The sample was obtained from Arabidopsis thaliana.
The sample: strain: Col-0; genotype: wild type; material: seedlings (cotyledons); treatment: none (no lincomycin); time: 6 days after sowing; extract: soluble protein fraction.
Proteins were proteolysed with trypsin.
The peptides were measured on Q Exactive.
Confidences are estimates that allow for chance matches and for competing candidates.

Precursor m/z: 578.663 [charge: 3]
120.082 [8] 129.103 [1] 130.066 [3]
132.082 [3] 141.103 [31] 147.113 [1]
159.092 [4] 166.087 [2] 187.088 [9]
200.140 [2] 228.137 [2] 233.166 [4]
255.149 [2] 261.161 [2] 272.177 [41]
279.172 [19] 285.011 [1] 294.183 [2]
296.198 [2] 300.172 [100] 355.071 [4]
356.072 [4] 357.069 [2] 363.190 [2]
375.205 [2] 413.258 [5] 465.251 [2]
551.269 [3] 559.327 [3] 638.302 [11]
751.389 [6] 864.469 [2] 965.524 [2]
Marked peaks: {"147.113": "y1", "363.190": "y3", "551.269": "y5", "638.302": "y6", "751.389": "y7", "864.469": "y8", "965.524": "y9", "261.161": "b2", "375.205": "b3", "559.327": "b5", "129.103": "y1-H2O", "130.066": "y2-NH3 2+", "233.166": "a2", "120.082": "Imm-F"}
Match: FLNIAPLTLLSSTSEK - firm, 99%
Modifications: none; Calculated mass: 1732.9611 Da; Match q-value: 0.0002; Residues the ladder does not order: F1-L2, I4-A5, P6-L7, S12-T13, S14-E15